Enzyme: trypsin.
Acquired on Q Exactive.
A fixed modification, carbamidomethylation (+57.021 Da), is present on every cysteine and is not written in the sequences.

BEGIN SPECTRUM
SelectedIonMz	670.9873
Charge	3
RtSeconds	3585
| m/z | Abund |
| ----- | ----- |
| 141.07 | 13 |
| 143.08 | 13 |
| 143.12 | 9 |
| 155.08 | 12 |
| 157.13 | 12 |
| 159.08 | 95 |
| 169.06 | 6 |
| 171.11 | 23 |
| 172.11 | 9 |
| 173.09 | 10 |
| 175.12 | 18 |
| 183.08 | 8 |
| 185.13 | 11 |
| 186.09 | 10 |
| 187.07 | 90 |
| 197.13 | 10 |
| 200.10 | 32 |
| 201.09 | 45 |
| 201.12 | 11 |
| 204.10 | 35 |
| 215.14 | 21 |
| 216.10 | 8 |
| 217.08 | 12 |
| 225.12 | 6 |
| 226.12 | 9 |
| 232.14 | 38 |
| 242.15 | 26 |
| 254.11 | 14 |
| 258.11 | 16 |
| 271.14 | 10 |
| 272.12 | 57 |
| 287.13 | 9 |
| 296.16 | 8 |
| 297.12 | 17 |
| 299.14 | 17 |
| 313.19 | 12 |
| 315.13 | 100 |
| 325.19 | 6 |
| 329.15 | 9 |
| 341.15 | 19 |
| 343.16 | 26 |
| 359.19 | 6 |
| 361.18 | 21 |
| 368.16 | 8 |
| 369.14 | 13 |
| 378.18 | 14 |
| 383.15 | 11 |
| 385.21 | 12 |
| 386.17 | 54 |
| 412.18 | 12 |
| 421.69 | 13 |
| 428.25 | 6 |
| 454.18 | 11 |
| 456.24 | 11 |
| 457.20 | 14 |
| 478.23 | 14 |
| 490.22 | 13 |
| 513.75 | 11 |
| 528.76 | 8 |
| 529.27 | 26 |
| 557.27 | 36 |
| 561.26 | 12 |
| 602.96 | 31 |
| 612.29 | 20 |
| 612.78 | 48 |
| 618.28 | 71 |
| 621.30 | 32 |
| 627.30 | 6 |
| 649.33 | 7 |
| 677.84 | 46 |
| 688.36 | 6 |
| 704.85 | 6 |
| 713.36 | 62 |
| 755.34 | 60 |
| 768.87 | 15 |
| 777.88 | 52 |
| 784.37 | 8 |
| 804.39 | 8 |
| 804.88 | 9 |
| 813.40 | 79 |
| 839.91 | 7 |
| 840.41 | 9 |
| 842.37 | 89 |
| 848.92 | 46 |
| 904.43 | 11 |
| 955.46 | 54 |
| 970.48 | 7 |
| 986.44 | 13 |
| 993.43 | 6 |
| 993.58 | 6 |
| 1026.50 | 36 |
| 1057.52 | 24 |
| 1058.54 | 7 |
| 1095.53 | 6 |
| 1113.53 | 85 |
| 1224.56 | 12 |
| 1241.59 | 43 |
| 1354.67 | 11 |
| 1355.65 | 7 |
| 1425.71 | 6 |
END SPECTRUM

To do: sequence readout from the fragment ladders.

The 3+ precursor at m/z 670.9873 corresponds to a neutral mass of 2009.940 Da.

y series (read from the C-terminus; start 19.018, water plus a proton):
y1 175.12: +156.10 = R
y2 232.14: +57.02 = G
y3 361.18: +129.04 = E
y4 490.22: +129.04 = E
y5 561.26: +71.04 = A
y6 618.28: +57.02 = G
y7 755.34: +137.06 = H
y8 842.37: +87.03 = S
y9 955.46: +113.09 = L/I
y10 1026.50: +71.04 = A
y11 1113.53: +87.03 = S
y12 1241.59: +128.06 = Q
y13 1354.67: +113.08 = L/I
y14 1425.71: +71.04 = A
Whole peptide (MH+) minus the last y ion: 585.24 = an unresolved gap

b ladder from the N-terminus, baseline proton = 1.007:
b? 187.07: +186.06 = possibly W, or A + D, or E + G
b? 315.13: +128.06 = Q
b? 386.17: +71.04 = A
b? 457.20: +71.03 = A

Given the precursor mass, the b ion at 457.20 and the y ion at 1425.71 break bonds that are 129.04 apart: E

The steps fix (186.06 Da)QAAEALQSALSHGAEEGR, where a mass stands for residues that they leave open. Any L could be I.

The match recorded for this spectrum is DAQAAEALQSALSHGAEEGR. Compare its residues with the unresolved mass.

186.06 = DA (calculated 186.064)
The peptide's calculated mass is 2009.940 Da.

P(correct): 0.99
Identified fragments:
y1	175.12
y2	232.14
y3	361.18
y4	490.22
y5	561.26
y6	618.28
y7	755.34
y7 2+	378.18
y8	842.37
y8 2+	421.69
y9	955.46
y9 2+	478.23
y10	1026.50
y10 2+	513.75
y11	1113.53
y11 2+	557.27
y12	1241.59
y12 2+	621.30
y13	1354.67
y13 2+	677.84
y14	1425.71
y14 2+	713.36
y15 2+	777.88
y16 2+	813.40
y17 2+	848.92
b2	187.07
b3	315.13
b4	386.17
b5	457.20
y11-H2O	1095.53
y12-NH3	1224.56
y12-H2O 2+	612.29
y12-NH3 2+	612.78
y14-NH3 2+	704.85
y15-H2O 2+	768.87
y16-H2O 2+	804.39
y16-NH3 2+	804.88
y17-H2O 2+	839.91
y17-NH3 2+	840.41
y18-NH3 2+	904.43
b2-H2O	169.06
b3-H2O	297.12
b4-H2O	368.16
b4-NH3	369.14
a2	159.08
a3	287.13
internal AA	143.08
internal AL-CO	157.13
internal AQ-CO	172.11
internal AE-CO	173.09
internal AE-H2O	183.08
internal AL	185.13
internal AQ	200.10
internal AE	201.09
internal LS	201.12
internal QS	216.10
internal LQ	242.15
internal AAE-H2O	254.11
internal GAE	258.11
internal AQA	271.14
internal AAE	272.12
internal ALQ	313.19
internal AAEA	343.16
internal SALS	359.19
internal AEAL	385.21